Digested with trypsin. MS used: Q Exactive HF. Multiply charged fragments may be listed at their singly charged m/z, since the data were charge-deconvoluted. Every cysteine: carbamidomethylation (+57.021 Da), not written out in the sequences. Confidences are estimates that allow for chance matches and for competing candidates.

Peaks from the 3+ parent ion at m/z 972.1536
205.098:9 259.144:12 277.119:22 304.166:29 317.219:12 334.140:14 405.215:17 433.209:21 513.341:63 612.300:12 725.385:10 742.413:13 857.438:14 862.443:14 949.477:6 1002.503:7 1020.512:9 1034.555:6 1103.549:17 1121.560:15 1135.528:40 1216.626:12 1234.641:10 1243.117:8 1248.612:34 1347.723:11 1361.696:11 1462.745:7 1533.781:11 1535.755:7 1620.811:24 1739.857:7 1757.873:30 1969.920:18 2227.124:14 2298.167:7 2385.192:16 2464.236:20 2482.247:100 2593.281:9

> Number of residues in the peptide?
Residues: 28.

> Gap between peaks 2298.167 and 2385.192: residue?
They sit 87.025 apart, and that matches serine (S) (residue mass 87.032).

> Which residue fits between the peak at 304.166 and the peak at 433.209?
Peak-to-peak difference 129.043; matches glutamate (E), residue mass 129.043.

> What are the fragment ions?
317.219  y3
513.341  y5
742.413  y7
857.438  y8
1135.528  y10
1248.612  y11
1361.696  y12
1462.745  y13
1533.781  y14
1620.811  y15
1757.873  y16
2227.124  y21
2298.167  y22
2385.192  y23
2482.247  y24
304.166  b3
433.209  b4
725.385  y7-NH3
1739.857  y16-H2O
2464.236  y24-H2O
2593.281  y25-H2O
1535.755  b16-H2O
1020.512  b20-H2O++
405.215  a4
205.098  internal-GF
277.119  internal-FE
334.140  internal-GFE

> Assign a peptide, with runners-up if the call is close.
1. VGFEPSAGAVEIHSATILYDDNDPVGIK: 0.99

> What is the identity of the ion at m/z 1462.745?
The peak at m/z 1462.745 comes from y13, that is, the last 13 residues (TILYDDNDPVGIK), charge 1+.

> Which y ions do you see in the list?
y3, y5, y7, y8, y10, y11, y12, y13, y14, y15, y16, y21, y22, y23 and y24.

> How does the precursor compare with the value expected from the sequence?
Using the theoretical m/z of 972.1538, one obtains an error of -0.2 ppm.

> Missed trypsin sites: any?
None present.